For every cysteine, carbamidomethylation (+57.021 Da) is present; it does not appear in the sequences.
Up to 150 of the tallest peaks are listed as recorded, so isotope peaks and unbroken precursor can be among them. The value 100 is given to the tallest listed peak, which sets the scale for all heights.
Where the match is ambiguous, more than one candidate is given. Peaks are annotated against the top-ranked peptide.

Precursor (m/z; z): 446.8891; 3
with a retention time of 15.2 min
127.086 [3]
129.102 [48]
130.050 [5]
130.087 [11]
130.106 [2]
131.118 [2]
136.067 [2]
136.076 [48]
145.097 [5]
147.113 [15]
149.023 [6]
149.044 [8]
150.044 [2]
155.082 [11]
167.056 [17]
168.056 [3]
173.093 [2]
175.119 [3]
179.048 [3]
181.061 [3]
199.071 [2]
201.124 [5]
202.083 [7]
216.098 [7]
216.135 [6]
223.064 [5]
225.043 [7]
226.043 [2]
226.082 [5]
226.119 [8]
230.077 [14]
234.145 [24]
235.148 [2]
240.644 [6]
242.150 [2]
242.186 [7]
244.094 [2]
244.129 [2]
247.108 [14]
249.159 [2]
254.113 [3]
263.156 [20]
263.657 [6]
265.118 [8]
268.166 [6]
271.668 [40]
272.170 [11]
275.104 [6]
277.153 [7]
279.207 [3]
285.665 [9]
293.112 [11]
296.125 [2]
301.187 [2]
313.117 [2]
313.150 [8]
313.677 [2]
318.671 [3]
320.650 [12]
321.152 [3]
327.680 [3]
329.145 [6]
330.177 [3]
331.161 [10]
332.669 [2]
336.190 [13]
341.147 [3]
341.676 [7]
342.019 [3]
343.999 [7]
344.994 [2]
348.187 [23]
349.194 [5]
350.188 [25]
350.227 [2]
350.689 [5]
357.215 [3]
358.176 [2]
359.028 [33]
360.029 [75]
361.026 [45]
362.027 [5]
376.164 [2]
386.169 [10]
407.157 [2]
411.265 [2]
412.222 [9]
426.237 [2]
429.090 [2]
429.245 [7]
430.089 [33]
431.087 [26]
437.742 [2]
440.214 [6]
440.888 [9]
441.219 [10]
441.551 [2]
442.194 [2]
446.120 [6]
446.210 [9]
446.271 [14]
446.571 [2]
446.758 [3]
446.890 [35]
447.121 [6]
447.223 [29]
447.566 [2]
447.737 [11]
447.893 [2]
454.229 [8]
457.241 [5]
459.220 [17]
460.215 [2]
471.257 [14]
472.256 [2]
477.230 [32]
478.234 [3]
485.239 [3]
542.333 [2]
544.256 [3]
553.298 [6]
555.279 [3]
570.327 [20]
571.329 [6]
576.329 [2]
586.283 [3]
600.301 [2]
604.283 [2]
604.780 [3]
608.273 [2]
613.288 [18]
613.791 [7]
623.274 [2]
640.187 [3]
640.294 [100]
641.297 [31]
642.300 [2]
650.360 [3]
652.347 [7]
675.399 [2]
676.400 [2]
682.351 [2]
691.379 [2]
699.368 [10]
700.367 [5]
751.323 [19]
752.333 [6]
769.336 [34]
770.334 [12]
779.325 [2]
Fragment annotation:
147.113	y1
234.145	y2
348.187	y3
477.230	y4
640.294	y5
320.650	y5²⁺
769.336	y6
613.288	y10²⁺
242.186	b2
357.215	b3
471.257	b4
570.327	b5
285.665	b5²⁺
699.368	b6
350.188	b6²⁺
129.102	y1-H2O
130.087	y1-NH3
216.135	y2-H2O
330.177	y3-H2O
331.161	y3-NH3
459.220	y4-H2O
751.323	y6-H2O
376.164	y6-H2O²⁺
604.283	y10-H2O²⁺
604.780	y10-NH3²⁺
454.229	b4-NH3
553.298	b5-NH3
277.153	b5-NH3²⁺
341.676	b6-NH3²⁺
544.256	b9-H2O²⁺
542.333	a5
440.888	precursor-H2O³⁺
446.890	precursor³⁺
202.083	internal NS
216.098	internal EN-CO
226.082	internal EN-H2O
230.077	internal DN
244.094	internal EN
244.129	internal KD
265.118	internal EY-CO
275.104	internal EY-H2O
293.112	internal EY
329.145	internal DNV
407.157	internal YEN
457.241	internal KDNV
136.076	immonium Y
130.106	y1-H2O+i
235.148	y2+i
321.152	y5²⁺+i
349.194	y3+i
350.689	b6²⁺+i
441.219	precursor-H2O³⁺+i
441.551	precursor-H2O³⁺+2i
447.223	precursor³⁺+i
472.256	b4+i
478.234	y4+i
571.329	b5+i
613.791	y10²⁺+i
641.297	y5+i
642.300	y5+2i
700.367	b6+i
752.333	y6-H2O+i
770.334	y6+i
Best candidate: IKDNVEYENSK - 99%
Mods: none | Monoisotopic mass: 1337.6463 Da | Matched intensity: 56% | Cleavages seen: 10 of 10 | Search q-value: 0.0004 | Organism: Dictyostelium discoideum | Neutral mass: 1337.645 Da | Order not fixed by the main ion series: none

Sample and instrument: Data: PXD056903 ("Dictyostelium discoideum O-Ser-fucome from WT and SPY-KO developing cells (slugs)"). Taxonomy: Dictyostelium discoideum. The sample: strain: AX3; genotype: wild type; treatment: immunoprecipitation with anti-O-Ser-fucose antibody; extract: anti-FOS immunoprecipitate. Enzyme: trypsin. MS instrument: Q Exactive Plus | fragmentation: HCD.